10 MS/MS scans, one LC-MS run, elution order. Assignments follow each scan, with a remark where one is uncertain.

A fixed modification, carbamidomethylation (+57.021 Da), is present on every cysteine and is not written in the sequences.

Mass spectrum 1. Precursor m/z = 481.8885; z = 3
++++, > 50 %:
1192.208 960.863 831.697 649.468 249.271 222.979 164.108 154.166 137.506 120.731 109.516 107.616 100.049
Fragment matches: no assignments
Shortlist: unidentified

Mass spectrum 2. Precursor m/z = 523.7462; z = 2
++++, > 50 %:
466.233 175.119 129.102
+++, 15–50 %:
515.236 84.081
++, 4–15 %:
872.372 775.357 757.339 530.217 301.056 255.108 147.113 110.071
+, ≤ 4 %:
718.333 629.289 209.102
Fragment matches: y7(2+) at 466.233, y1 at 175.119, precursor-NH3(2+) at 515.236, b7 at 872.372, y6 at 775.357, b4 at 530.217, b2-NH3 at 255.108, b5 at 629.289
Shortlist:
- DREEVQDR - 95%
Modified residues: none
Matched intensity: 64%
Bond coverage: 5 of 7
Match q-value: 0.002
Residues the ladder does not order: Q6-D7

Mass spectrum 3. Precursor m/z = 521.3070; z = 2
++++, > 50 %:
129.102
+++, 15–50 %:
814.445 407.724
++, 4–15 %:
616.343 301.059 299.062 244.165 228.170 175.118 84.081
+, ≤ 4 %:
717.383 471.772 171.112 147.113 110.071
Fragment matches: y7 at 814.445, y7(2+) at 407.724, imm. K-NH3 at 84.081, y1 at 175.118, b2 at 228.170, y5 at 616.343, y6 at 717.383, y8(2+) at 471.772
Shortlist:
- VKPTAEQIR - 95%
Modified residues: none
Matched intensity: 47%
Bond coverage: 5 of 8
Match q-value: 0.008
Residues the ladder does not order: A5-I8

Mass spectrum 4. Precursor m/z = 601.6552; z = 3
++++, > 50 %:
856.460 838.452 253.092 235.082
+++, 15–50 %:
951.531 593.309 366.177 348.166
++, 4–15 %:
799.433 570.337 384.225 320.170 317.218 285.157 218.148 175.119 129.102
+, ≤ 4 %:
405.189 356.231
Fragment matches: b2-H2O at 235.082, b2 at 253.092, b5 at 593.309, b3-H2O at 348.166, b3 at 366.177, y1 at 175.119, internal QALA at 384.225
Shortlist:
- DHLVQALAQHLQHHR - 85%
Modified residues: none
Matched intensity: 52%
Bond coverage: 4 of 14
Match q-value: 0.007
Residues the ladder does not order: D1-H2, V4-Q5, A6-H14

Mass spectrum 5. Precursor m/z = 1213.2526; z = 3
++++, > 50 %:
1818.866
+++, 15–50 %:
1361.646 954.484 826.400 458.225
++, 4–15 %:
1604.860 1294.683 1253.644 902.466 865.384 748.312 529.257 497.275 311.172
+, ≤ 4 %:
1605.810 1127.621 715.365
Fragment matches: no assignments
Shortlist: unknown

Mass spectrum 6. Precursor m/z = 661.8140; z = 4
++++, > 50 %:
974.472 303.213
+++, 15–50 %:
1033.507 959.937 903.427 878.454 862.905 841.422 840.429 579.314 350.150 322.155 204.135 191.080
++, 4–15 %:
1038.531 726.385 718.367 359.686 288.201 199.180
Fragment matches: no assignments
Shortlist: no confident match

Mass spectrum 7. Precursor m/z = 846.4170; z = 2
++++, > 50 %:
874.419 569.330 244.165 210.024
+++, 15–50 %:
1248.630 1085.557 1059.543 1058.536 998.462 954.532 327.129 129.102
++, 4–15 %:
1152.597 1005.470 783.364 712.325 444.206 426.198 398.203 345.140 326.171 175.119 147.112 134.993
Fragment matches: no assignments
Shortlist: none found

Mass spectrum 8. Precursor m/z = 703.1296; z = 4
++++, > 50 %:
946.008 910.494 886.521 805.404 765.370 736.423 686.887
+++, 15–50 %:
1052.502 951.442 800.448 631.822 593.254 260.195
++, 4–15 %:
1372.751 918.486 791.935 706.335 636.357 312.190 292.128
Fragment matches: no assignments
Shortlist: no reliable match

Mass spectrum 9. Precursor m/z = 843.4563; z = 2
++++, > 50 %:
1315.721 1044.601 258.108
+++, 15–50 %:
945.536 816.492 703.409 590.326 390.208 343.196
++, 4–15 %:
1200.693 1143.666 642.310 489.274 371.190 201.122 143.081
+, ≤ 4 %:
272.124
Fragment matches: b3 at 258.108, y9 at 1044.601, y11 at 1315.721, a4 at 343.196, b6 at 642.310, y10 at 1200.693, b4 at 371.190, internal VT at 201.122
Shortlist:
- EAGIDRPSQVTMLLR - 60%

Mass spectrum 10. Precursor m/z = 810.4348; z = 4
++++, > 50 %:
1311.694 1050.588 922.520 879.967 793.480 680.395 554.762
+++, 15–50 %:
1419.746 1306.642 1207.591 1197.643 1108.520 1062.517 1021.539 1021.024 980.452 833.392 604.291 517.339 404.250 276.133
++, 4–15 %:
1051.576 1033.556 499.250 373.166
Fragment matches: no assignments
Shortlist: no peptide assigned

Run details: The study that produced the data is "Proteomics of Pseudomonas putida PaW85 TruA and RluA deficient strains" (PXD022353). The sample was obtained from Pseudomonas putida KT2440. The sample: strain: PaW85 (KT2440 isogenic); material: whole cells; genotype: truA deletion; medium: M9 glucose + casamino acids; time: mid-log phase. Digestion was done with trypsin. These spectra were measured on LTQ Orbitrap XL.